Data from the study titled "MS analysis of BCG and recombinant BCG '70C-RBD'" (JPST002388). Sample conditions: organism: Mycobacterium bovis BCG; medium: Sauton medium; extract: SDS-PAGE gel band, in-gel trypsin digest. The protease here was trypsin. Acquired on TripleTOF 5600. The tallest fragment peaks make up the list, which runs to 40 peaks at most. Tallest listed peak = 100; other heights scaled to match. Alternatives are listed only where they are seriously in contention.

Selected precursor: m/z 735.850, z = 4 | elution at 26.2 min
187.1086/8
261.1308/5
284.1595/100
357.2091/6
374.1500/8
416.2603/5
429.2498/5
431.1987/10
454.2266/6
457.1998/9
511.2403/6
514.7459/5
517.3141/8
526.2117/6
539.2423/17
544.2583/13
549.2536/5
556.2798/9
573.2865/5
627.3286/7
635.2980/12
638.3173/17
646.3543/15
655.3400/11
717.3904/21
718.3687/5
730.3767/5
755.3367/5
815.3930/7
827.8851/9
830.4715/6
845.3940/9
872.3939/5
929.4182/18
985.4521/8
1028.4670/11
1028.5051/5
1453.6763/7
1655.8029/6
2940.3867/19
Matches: {"VGNADVVC[+57.0215]GGVSTANATVYM[+15.9949]IDSVLM[+15.9949]PPA": "fairly confident, 90%"}
Elemental formula: C124H202N32O44S3
Matched intensity: 65%
Backbone bonds with an ion: 13 of 28
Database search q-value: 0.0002
Assigned peaks:
187.1086/8 = y2+
261.1308/5 = M[+15.9949]I internal
284.1595/100 = y3+
357.2091/6 = unknown
374.1500/8 = VC[+57.0215]GG internal
416.2603/5 = unknown
429.2498/5 = unknown
431.1987/10 = y4+
454.2266/6 = unknown
457.1998/9 = b5+
511.2403/6 = unknown
514.7459/5 = unknown
517.3141/8 = unknown
526.2117/6 = unknown
539.2423/17 = b6-NH3+
544.2583/13 = y5+
549.2536/5 = unknown
556.2798/9 = b6+
573.2865/5 = unknown
627.3286/7 = unknown
635.2980/12 = unknown
638.3173/17 = b7-NH3+
646.3543/15 = unknown
655.3400/11 = b7+
717.3904/21 = unknown
718.3687/5 = unknown
730.3767/5 = y7+
755.3367/5 = unknown
815.3930/7 = b8+
827.8851/9 = unknown
830.4715/6 = unknown
845.3940/9 = y8+
872.3939/5 = b9+
929.4182/18 = b10+
985.4521/8 = unknown
1028.4670/11 = b11+
1028.5051/5 = unknown
1453.6763/7 = unknown
1655.8029/6 = b18-NH3+
2940.3867/19 = prec+